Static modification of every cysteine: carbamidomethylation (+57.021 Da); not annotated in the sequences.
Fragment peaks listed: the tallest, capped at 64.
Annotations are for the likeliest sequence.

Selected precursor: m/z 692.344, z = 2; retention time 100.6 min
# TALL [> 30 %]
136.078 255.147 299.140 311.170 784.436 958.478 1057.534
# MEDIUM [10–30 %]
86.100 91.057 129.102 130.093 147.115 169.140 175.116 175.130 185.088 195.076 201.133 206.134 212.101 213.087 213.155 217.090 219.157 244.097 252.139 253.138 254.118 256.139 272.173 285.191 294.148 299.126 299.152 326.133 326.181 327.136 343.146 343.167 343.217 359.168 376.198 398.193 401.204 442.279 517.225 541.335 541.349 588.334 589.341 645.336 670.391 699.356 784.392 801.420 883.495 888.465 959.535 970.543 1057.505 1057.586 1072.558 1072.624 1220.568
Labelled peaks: [(272.173, "y2"), (442.279, "y4"), (541.349, "y5"), (670.391, "y6"), (784.436, "y7"), (970.543, "y9"), (327.136, "b2"), (255.147, "y2-NH3"), (326.181, "y3-NH3"), (299.140, "a2"), (136.078, "immonium Y")]
Top hit: YYSSVNEVVAPR
Assignment confidence: 0.99
Other possibilities: none in contention
Modified residues: none | Formula: C62H94N16O20 | Calculated mass: 1382.6830 Da | Share of listed intensity explained: 28% | Bonds covered: 7 of 11 | Neutral mass: 1382.673 Da | Stretches of unproven order: S4-V5, V9-A10, P11-R12

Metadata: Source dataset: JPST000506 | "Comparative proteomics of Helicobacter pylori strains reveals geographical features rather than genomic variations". The protease here was trypsin.